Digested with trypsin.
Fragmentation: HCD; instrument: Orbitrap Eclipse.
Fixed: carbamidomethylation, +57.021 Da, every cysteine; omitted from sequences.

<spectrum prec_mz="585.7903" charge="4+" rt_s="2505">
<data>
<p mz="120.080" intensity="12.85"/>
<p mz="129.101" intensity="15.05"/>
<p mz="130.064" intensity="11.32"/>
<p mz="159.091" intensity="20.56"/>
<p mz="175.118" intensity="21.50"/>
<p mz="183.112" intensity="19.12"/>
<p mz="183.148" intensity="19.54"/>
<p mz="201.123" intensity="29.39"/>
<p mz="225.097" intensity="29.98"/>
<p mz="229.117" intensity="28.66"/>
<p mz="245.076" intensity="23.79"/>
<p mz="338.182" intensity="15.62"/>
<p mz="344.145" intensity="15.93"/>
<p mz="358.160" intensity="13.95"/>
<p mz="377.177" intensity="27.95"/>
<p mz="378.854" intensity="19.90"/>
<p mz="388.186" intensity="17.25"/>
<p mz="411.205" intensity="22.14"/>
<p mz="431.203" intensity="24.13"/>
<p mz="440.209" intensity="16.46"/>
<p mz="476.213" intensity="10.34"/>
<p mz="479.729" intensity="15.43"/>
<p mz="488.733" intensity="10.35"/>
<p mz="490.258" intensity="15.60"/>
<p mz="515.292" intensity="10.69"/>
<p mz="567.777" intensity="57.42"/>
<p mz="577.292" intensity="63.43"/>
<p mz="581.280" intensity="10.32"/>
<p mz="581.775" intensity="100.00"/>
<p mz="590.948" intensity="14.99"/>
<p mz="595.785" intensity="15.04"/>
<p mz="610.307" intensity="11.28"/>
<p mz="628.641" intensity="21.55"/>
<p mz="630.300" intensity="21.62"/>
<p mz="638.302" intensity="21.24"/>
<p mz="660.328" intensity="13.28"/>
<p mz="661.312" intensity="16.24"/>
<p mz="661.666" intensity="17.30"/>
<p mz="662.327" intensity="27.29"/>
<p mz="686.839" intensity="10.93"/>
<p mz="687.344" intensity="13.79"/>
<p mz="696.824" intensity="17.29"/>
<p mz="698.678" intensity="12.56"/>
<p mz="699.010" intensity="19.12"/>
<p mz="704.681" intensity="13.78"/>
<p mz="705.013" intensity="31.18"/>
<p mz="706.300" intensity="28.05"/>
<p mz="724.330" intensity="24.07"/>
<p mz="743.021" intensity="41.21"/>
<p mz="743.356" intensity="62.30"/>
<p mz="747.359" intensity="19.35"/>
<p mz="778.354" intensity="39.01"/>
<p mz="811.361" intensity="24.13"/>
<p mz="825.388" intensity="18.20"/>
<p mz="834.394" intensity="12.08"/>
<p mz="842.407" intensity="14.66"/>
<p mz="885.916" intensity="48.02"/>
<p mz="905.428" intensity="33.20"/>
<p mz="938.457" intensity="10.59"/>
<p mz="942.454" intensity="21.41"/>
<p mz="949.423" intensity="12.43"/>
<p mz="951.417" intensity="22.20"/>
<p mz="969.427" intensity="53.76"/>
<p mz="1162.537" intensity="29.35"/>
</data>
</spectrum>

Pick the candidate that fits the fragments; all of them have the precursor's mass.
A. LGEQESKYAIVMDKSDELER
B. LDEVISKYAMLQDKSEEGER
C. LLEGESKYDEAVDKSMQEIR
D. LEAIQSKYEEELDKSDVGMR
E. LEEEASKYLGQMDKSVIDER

(B)
Looking at matched b and y ions, we get 3 for A, 18 for B, 3 for C, 2 for D and 2 for E.

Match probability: 0.99
Peak annotations: y1 (175.118), a2 (201.123), b2 (229.117), int. DEV (344.145), b3 (358.160), y15+++ (590.948), y10++ (595.785), y16+++ (628.641), y11++ (661.312), y17+++ (661.666), y12++ (696.824), y18+++ (704.681), y18+++ isotope (705.013), y6 (706.300), y19+++ (743.021), y19+++ isotope (743.356), y13++ (778.354), y7 (834.394), y14++ (842.407), y15++ (885.916), y16++ (942.454), y8 (949.423)
Looks chimeric with: SHLYHPGSPWPIGTSM(ox)SLSDR [z=4] - b2 (225.097), b3 (338.182), y3 (377.177), y4 (490.258), y5 (577.292), b5 (638.302), y6 (724.330), y7 (811.361), y9 (969.427), b10 (1162.537)